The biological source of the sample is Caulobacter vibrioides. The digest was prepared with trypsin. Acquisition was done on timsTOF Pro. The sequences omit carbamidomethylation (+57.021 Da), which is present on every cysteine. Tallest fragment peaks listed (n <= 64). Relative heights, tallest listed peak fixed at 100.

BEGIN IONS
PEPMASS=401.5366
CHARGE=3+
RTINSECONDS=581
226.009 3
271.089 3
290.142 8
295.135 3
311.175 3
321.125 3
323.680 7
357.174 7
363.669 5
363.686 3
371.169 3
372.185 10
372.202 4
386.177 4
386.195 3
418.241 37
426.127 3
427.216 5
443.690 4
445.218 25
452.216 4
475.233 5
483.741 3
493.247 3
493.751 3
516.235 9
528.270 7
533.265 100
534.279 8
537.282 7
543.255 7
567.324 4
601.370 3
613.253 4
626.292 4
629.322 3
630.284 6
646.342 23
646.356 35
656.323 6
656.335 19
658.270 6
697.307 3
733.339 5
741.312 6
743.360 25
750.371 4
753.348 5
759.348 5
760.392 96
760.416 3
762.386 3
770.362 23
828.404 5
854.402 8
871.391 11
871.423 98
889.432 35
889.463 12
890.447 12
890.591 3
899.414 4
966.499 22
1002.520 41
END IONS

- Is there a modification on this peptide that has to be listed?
  Nope.

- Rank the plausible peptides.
  EALENLDKDR (99%)

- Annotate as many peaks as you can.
  290.142 (y(2)); 323.680 (y(5)(2+)); 357.174 (int. LEN); 372.185 (y(6)-17(2+)); 418.241 (y(3)); 445.218 (y(7)(2+)); 493.247 (y(8)-17(2+)); 493.751 (y(8)-17(2+) 13C); 516.235 (y(4)-17); 528.270 (y(9)-18(2+)); 533.265 (y(4)); 537.282 (y(9)(2+)); 629.322 (y(5)-17); 646.356 (y(5)); 743.360 (y(6)-17); 760.392 (y(6)); 871.423 (y(7)-18); 889.432 (y(7)); 1002.520 (y(8))

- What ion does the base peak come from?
  For m/z 533.265, the assignment is y(4): the last 4 residues (DKDR), charge 1+.

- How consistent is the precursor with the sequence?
  Using the theoretical m/z of 401.5386, one obtains an error of -4.9 ppm.

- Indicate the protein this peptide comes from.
  Glutamine synthetase (glnA, A0A290MIA0), residues 417 to 426.

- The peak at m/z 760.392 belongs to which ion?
  That's y(6) at m/z 760.392, in other words the last 6 residues (NLDKDR), charge 1+.